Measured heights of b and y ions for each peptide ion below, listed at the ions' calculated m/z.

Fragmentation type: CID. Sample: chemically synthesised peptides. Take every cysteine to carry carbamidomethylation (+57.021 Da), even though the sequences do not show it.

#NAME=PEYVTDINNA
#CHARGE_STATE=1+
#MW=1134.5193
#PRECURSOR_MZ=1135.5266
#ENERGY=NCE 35
picco 390.166 int. 150 = b3;
picco 431.225 int. 10 = y4;
picco 489.234 int. 170 = b4;
picco 546.252 int. 50 = y5;
picco 590.282 int. 260 = b5;
picco 647.299 int. 170 = y6;
picco 705.309 int. 999 = b6;
picco 746.368 int. 90 = y7;
picco 818.393 int. 799 = b7;
picco 909.431 int. 200 = y8;
picco 932.436 int. 509 = b8;
picco 1046.479 int. 569 = b9
$$$$

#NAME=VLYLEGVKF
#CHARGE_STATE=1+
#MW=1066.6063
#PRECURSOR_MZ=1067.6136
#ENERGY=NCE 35
picco 376.223 int. 170 = b3;
picco 393.250 int. 30 = y3;
picco 450.271 int. 340 = y4;
picco 489.307 int. 130 = b4;
picco 579.314 int. 220 = y5;
picco 618.350 int. 210 = b5;
picco 675.371 int. 999 = b6;
picco 692.398 int. 360 = y6;
picco 774.440 int. 989 = b7;
picco 855.461 int. 320 = y7;
picco 902.535 int. 320 = b8;
picco 968.545 int. 50 = y8
$$$$

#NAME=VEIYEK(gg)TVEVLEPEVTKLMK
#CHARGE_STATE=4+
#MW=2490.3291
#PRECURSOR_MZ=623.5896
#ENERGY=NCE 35
picco 229.118 int. 80 = b2;
picco 342.202 int. 40 = b3;
picco 396.562 int. 10 = y10^3;
picco 424.749 int. 20 = y7^2;
picco 429.584 int. 10 = y11^3;
picco 473.276 int. 90 = y8^2;
picco 489.251 int. 20 = b7^2;
picco 505.266 int. 50 = b4;
picco 537.797 int. 60 = y9^2;
picco 538.785 int. 50 = b8^2;
picco 539.304 int. 40 = y14^3;
picco 594.339 int. 100 = y10^2;
picco 603.306 int. 40 = b9^2;
picco 634.308 int. 40 = b5;
picco 643.873 int. 80 = y11^2;
picco 652.840 int. 20 = b10^2;
picco 663.031 int. 40 = y16^3;
picco 701.040 int. 10 = b17^3;
picco 708.394 int. 300 = y12^2;
picco 709.382 int. 380 = b11^2;
picco 717.385 int. 330 = y17^3;
picco 755.080 int. 999 = y18^3;
picco 757.929 int. 60 = y13^2;
picco 773.904 int. 10 = b12^2;
picco 798.094 int. 60 = y19^3;
picco 808.452 int. 20 = y14^2;
picco 822.430 int. 140 = b13^2;
picco 848.491 int. 20 = y7;
picco 876.446 int. 20 = b6;
picco 945.544 int. 30 = y8;
picco 977.494 int. 20 = b7;
picco 1076.562 int. 10 = b8
$$$$

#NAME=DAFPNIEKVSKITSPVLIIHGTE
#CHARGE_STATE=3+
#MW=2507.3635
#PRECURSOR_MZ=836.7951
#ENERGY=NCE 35
picco 249.108 int. 20 = y2;
picco 334.140 int. 50 = b3;
picco 431.193 int. 10 = b4;
picco 443.188 int. 100 = y4;
picco 489.785 int. 50 = y9^2;
picco 533.301 int. 20 = y10^2;
picco 556.273 int. 240 = y5;
picco 583.824 int. 20 = y11^2;
picco 615.330 int. 20 = b11^2;
picco 640.366 int. 20 = y12^2;
picco 658.320 int. 90 = b6;
picco 669.357 int. 80 = y6;
picco 671.872 int. 180 = b12^2;
picco 704.414 int. 40 = y13^2;
picco 722.396 int. 70 = b13^2;
picco 747.930 int. 90 = y14^2;
picco 765.912 int. 140 = b14^2;
picco 782.441 int. 210 = y7;
picco 787.362 int. 190 = b7;
picco 797.464 int. 20 = y15^2;
picco 814.438 int. 30 = b15^2;
picco 861.512 int. 80 = y16^2;
picco 863.972 int. 30 = b16^2;
picco 881.509 int. 30 = y8;
picco 915.457 int. 20 = b8;
picco 920.514 int. 60 = b17^2;
picco 926.033 int. 110 = y17^2;
picco 977.056 int. 50 = b18^2;
picco 978.562 int. 509 = y9;
picco 982.575 int. 90 = y18^2;
picco 1014.525 int. 130 = b9;
picco 1033.598 int. 110 = b19^2;
picco 1039.596 int. 60 = y19^2;
picco 1065.594 int. 260 = y10;
picco 1088.123 int. 999 = y20^2;
picco 1101.557 int. 120 = b10;
picco 1161.657 int. 60 = y21^2;
picco 1166.642 int. 290 = y11;
picco 1181.162 int. 30 = b22^2;
picco 1197.176 int. 90 = y22^2;
picco 1229.652 int. 50 = b11;
picco 1279.726 int. 100 = y12;
picco 1342.737 int. 20 = b12
$$$$

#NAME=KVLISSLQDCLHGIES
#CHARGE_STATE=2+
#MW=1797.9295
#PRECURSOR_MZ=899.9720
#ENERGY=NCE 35
picco 341.255 int. 30 = b3;
picco 454.339 int. 100 = b4;
picco 529.732 int. 10 = y9^2;
picco 541.371 int. 50 = b5;
picco 542.257 int. 130 = y5;
picco 628.403 int. 40 = b6;
picco 629.790 int. 20 = y11^2;
picco 655.341 int. 50 = y6;
picco 673.306 int. 20 = y12^2;
picco 697.877 int. 220 = b12^2;
picco 726.387 int. 330 = b13^2;
picco 741.487 int. 120 = b7;
picco 782.929 int. 450 = b14^2;
picco 786.390 int. 40 = y14^2;
picco 815.372 int. 220 = y7;
picco 835.925 int. 20 = y15^2;
picco 847.451 int. 999 = b15^2;
picco 869.545 int. 110 = b8;
picco 930.399 int. 130 = y8;
picco 984.572 int. 270 = b9;
picco 1058.457 int. 110 = y9;
picco 1144.603 int. 40 = b10;
picco 1171.541 int. 90 = y10;
picco 1257.687 int. 170 = b11;
picco 1258.573 int. 250 = y11;
picco 1345.605 int. 410 = y12;
picco 1394.746 int. 60 = b12;
picco 1451.767 int. 10 = b13;
picco 1458.689 int. 120 = y13;
picco 1571.773 int. 120 = y14;
picco 1670.842 int. 30 = y15
$$$$

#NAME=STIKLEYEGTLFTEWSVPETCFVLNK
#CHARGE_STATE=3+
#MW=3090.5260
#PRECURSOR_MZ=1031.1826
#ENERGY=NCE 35
picco 374.240 int. 10 = y3;
picco 543.350 int. 10 = b5;
picco 554.279 int. 100 = y9^2;
picco 603.813 int. 30 = y10^2;
picco 620.377 int. 30 = y5;
picco 672.393 int. 20 = b6;
picco 740.369 int. 40 = y12^2;
picco 742.388 int. 10 = b13^2;
picco 780.407 int. 40 = y6;
picco 835.456 int. 40 = b7;
picco 881.455 int. 50 = y7;
picco 899.949 int. 30 = b15^2;
picco 928.948 int. 40 = y15^2;
picco 943.465 int. 70 = b16^2;
picco 964.499 int. 50 = b8;
picco 985.490 int. 190 = y16^2;
picco 992.999 int. 260 = b17^2;
picco 1010.498 int. 180 = y8;
picco 1021.520 int. 30 = b9;
picco 1106.046 int. 20 = b19^2;
picco 1107.550 int. 999 = y9;
picco 1122.568 int. 20 = b10;
picco 1156.570 int. 30 = b20^2;
picco 1206.619 int. 120 = y10;
picco 1235.652 int. 40 = b11;
picco 1236.586 int. 50 = b21^2;
picco 1275.099 int. 10 = y21^2;
picco 1293.651 int. 100 = y11;
picco 1310.120 int. 10 = b22^2;
picco 1331.641 int. 20 = y22^2;
picco 1359.654 int. 90 = b23^2;
picco 1382.720 int. 30 = b12;
picco 1416.196 int. 30 = b24^2;
picco 1473.218 int. 10 = b25^2;
picco 1479.730 int. 40 = y12;
picco 1608.773 int. 10 = y13;
picco 1612.810 int. 30 = b14;
picco 1984.990 int. 20 = b17
$$$$

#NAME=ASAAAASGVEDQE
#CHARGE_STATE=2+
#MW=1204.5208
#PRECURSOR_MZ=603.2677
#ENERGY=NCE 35
picco 230.114 int. 30 = b3;
picco 276.119 int. 50 = y2;
picco 301.151 int. 150 = b4;
picco 372.188 int. 260 = b5;
picco 391.146 int. 140 = y3;
picco 443.225 int. 589 = b6;
picco 520.189 int. 559 = y4;
picco 530.257 int. 370 = b7;
picco 587.278 int. 60 = b8;
picco 619.257 int. 70 = y5;
picco 676.278 int. 430 = y6;
picco 686.347 int. 619 = b9;
picco 763.310 int. 999 = y7;
picco 815.389 int. 310 = b10;
picco 834.348 int. 509 = y8;
picco 905.385 int. 370 = y9;
picco 930.416 int. 130 = b11;
picco 976.422 int. 40 = y10;
picco 1058.475 int. 290 = b12
$$$$

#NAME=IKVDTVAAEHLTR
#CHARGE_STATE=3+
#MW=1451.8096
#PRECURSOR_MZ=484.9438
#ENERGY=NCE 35
picco 242.186 int. 100 = b2;
picco 263.658 int. 40 = y4^2;
picco 276.167 int. 40 = y2;
picco 341.255 int. 40 = b3;
picco 363.698 int. 30 = y6^2;
picco 389.251 int. 50 = y3;
picco 399.217 int. 60 = y7^2;
picco 448.751 int. 40 = y8^2;
picco 456.282 int. 20 = b4;
picco 499.275 int. 120 = y9^2;
picco 526.310 int. 70 = y4;
picco 532.790 int. 20 = b10^2;
picco 557.329 int. 290 = b5;
picco 606.323 int. 999 = y11^2;
picco 655.352 int. 60 = y5;
picco 656.398 int. 30 = b6;
picco 670.370 int. 160 = y12^2;
picco 726.389 int. 70 = y6;
picco 727.435 int. 40 = b7;
picco 797.426 int. 100 = y7;
picco 798.472 int. 50 = b8;
picco 896.495 int. 10 = y8
$$$$